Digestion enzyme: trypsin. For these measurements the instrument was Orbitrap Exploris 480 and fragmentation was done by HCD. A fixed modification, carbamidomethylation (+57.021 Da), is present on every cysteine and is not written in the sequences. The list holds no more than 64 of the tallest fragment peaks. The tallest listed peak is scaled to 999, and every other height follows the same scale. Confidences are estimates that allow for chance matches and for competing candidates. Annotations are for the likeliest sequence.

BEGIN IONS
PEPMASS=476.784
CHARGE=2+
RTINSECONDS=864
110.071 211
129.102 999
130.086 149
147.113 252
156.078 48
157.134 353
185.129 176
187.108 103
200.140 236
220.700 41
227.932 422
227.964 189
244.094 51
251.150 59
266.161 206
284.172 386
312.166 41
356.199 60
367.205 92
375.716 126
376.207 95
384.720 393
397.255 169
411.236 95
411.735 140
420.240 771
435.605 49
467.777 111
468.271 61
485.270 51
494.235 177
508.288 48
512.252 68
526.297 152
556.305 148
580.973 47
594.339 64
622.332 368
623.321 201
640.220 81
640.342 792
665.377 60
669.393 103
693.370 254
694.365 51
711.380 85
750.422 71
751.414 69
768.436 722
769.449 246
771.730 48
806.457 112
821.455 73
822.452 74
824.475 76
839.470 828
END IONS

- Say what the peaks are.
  [(147.113, "y1"), (284.172, "y2"), (397.255, "y3"), (526.297, "y4"), (640.342, "y5"), (768.436, "y6"), (384.720, "y6++"), (839.470, "y7"), (420.240, "y7++"), (185.129, "b2"), (556.305, "b5"), (669.393, "b6"), (806.457, "b7"), (129.102, "y1-H2O"), (130.086, "y1-NH3"), (266.161, "y2-H2O"), (508.288, "y4-H2O"), (622.332, "y5-H2O"), (623.321, "y5-NH3"), (312.166, "y5-NH3++"), (750.422, "y6-H2O"), (751.414, "y6-NH3"), (375.716, "y6-H2O++"), (376.207, "y6-NH3++"), (821.455, "y7-H2O"), (822.452, "y7-NH3"), (411.236, "y7-H2O++"), (157.134, "a2"), (467.777, "parent-H2O++"), (468.271, "parent-NH3++"), (200.140, "internal AK"), (244.094, "internal NE"), (251.150, "internal LH"), (485.270, "internal KNEL"), (494.235, "internal NELH"), (110.071, "imm. H")]

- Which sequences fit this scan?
  IAKNELHK
Confidence: 0.99

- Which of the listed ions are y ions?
  y1, y2, y3, y4, y5, y6 and y7.

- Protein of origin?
  Septin-11 (Septin11, Q8C1B7, Mus musculus), residues 188 to 195 (not unique: other genes encoding it, 2).

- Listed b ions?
  b2, b5, b6 and b7.

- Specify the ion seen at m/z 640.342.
  m/z 640.342 represents y5, namely the last 5 residues (NELHK), charge 1+.